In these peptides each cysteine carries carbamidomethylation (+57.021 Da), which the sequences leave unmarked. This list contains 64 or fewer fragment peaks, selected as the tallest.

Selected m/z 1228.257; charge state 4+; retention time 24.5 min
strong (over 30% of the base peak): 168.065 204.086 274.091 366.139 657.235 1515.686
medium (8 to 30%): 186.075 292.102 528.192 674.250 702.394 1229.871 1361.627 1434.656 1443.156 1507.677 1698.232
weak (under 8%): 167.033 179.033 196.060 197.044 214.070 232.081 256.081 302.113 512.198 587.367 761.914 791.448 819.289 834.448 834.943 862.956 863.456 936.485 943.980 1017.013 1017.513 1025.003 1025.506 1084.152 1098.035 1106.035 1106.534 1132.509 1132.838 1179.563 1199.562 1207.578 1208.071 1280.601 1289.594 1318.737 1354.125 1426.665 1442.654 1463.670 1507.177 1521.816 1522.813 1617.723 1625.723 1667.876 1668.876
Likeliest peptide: none found
Precursor neutral mass: 4908.999 Da

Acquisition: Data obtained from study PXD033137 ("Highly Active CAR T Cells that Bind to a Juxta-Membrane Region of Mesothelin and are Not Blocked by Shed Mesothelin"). The sample under study is from Homo sapiens. Proteins were proteolysed with trypsin. The spectra were recorded on Orbitrap Fusion.